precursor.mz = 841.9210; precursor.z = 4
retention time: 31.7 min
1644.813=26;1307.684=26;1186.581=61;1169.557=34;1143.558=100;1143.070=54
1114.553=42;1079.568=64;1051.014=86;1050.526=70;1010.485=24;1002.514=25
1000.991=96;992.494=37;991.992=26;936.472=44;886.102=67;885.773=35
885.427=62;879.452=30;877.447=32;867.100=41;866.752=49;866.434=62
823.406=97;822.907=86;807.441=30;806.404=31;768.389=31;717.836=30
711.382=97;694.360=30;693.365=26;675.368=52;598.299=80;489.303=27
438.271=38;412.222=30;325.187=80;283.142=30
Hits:
  WSPNIIGPQSGGAVENLPLHQYEAMGEIQTK | very high
Calculated monoisotopic mass: 3363.6558 Da; Precursor error: -0.3 ppm; Matched intensity: 71%; Bond coverage: 17 of 30; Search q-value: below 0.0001
Fragment annotation: int. GPQ (283.142) | int. PNI (325.187) | int. SPNI (412.222) | int. PNII (438.271) | y4 (489.303) | b5 (598.299) | y6 (675.368) | b6-H2O (693.365) | b6-NH3 (694.360) | b6 (711.382) | y12²⁺ (717.836) | y7 (806.404) | y14²⁺ (822.907) | y14²⁺+i (823.406) | y24³⁺ (866.434) | y8 (877.447) | y15²⁺ (879.452) | y25³⁺ (885.427) | y16²⁺ (936.472) | y17-H2O²⁺ (991.992) | y17-H2O²⁺+i (992.494) | y17²⁺ (1000.991) | y18²⁺ (1050.526) | y20²⁺ (1114.553) | y21²⁺ (1143.070) | y10 (1169.557) | y22²⁺ (1186.581) | y14 (1644.813)

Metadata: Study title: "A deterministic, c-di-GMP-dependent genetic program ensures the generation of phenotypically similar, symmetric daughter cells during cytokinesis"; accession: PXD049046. The sample derives from Myxococcus xanthus. Conditions of this sample: material: cells; treatment: biotin 100 µM and cephalexin 35 µg/ml; time: 4 h; medium: 1% CTT liquid medium; extract: streptavidin enrichment of biotinylated proteins, on-bead tryptic digest. Proteins were subjected to digestion with trypsin. The peptide ions were fragmented by HCD; the mass spectrometer was Orbitrap Exploris 480.